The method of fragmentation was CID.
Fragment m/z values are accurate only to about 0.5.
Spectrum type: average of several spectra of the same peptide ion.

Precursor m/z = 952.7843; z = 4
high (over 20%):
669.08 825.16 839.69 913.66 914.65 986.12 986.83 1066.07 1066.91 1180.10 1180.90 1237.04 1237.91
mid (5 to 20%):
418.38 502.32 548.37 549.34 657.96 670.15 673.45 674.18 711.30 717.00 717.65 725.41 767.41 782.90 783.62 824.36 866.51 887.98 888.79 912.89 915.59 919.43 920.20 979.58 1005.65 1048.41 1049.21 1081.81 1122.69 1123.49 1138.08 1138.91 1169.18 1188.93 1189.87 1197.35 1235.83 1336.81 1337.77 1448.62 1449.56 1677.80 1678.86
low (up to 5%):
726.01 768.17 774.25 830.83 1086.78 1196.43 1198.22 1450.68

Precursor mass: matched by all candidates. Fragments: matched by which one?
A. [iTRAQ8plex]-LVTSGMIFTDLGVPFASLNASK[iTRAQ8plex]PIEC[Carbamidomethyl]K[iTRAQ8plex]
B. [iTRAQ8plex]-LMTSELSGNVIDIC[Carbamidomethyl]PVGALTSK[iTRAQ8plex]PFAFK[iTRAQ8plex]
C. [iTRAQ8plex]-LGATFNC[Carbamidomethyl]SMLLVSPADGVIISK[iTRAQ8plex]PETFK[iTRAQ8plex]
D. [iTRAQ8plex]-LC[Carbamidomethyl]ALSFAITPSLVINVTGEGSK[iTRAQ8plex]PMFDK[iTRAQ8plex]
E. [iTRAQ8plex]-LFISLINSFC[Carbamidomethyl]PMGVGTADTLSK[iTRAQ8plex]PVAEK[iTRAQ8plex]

The answer is B, [iTRAQ8plex]-LMTSELSGNVIDIC[Carbamidomethyl]PVGALTSK[iTRAQ8plex]PFAFK[iTRAQ8plex].

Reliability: 99%
Labelled peaks: 418.38 (b1) | 549.34 (b2) | 657.96 (y13³⁺) | 669.08 (b10²⁺ or y3) | 673.45 (y6²⁺) | 711.30 (y14³⁺) | 717.00 (y7²⁺) | 725.41 (b11²⁺) | 767.41 (y8²⁺) | 782.90 (b12²⁺) | 825.16 (y17³⁺) | 839.69 (b13²⁺) | 866.51 (b5) | 887.98 (y11²⁺) | 913.66 (y5) | 914.65 (y5 iso1) | 919.43 (b14²⁺) | 979.58 (b6) | 986.12 (y13²⁺) | 1066.07 (y14²⁺) | 1122.69 (y15²⁺) | 1123.49 (b8) | 1138.08 (b19²⁺) | 1180.10 (y16²⁺ or b20-H2O²⁺) | 1188.93 (b20²⁺) | 1237.04 (y17²⁺) | 1336.81 (b10) | 1337.77 (b10 iso1) | 1448.62 (b22²⁺) | 1677.80 (b13) | 1678.86 (b13 iso1)